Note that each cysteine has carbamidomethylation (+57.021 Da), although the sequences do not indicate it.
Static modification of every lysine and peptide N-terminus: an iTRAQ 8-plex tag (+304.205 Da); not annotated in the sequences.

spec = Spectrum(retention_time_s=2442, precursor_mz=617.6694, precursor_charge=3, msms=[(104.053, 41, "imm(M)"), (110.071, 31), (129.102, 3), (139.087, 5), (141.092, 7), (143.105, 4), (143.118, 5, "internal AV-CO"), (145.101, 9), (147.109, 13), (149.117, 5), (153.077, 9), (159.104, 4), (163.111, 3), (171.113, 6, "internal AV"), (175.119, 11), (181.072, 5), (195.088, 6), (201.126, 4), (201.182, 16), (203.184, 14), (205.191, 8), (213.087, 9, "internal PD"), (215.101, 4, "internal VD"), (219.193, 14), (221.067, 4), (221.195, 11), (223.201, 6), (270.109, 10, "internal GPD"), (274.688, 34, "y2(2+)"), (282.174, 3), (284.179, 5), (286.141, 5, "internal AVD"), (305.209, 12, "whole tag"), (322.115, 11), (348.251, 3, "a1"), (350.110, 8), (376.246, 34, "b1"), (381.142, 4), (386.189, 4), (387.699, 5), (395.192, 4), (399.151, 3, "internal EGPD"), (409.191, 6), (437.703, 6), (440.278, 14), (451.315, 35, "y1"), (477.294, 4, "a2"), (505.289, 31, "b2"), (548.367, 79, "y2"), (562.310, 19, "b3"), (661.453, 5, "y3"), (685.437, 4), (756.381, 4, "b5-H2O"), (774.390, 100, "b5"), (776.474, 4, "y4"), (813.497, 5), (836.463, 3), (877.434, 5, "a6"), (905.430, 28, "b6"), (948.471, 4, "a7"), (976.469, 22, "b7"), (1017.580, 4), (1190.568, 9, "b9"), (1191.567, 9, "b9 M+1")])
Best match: AEGPDMAVDLPK (0.90)
Modified residues: only the fixed ones; Formula: C67[13C]14H135N19[15N]2O25S; Error: -11.1 ppm; Matched intensity: 65%; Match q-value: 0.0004

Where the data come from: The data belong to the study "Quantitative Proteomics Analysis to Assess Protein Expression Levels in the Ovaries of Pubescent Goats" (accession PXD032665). Sample source (organism): Capra hircus. Sample details: strain: Anhui white goat; material: ovary; itraq mix: prepubertal and pubertal ovaries. The digestion used trypsin. The measurements were made on Q Exactive HF.